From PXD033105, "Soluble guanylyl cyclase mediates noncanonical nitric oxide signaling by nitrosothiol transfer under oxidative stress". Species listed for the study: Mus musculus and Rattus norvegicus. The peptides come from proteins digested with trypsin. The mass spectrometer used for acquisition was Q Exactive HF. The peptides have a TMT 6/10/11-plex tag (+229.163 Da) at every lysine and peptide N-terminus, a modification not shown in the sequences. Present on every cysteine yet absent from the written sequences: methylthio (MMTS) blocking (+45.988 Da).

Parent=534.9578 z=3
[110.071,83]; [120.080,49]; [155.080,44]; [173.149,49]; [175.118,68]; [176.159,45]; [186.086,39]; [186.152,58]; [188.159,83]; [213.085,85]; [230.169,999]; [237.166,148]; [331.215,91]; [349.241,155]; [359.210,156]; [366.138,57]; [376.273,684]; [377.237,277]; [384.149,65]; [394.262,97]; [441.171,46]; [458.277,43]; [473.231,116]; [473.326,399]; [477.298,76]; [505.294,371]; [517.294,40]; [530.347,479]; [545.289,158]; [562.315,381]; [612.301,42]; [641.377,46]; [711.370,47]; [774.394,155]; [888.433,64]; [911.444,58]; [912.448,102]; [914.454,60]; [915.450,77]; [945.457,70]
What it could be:
  FQGPDNGQGPK - very strong, 99%
PTMs: only the fixed ones; Chemical formula: C65[13C]8H113N17[15N]2O21; Calculated mass: 1601.8567 Da; Precursor mass error: -3.2 ppm; Bonds covered: 9 of 10; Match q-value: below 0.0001; Residues the ladder does not order: P4-D5
Peak labels:
- Imm-F, 120.080
- int. GP, 155.080
- int. QG, 186.086
- int. PD, 213.085
- intact tag, 230.169
- y2++, 237.166
- a1, 349.241
- y1, 376.273
- b1, 377.237
- int. GPDN, 384.149
- y2, 473.326
- a2, 477.298
- b2, 505.294
- y3, 530.347
- b3-NH3, 545.289
- b3, 562.315
- y4-NH3, 641.377
- b5, 774.394
- b6, 888.433
- b7, 945.457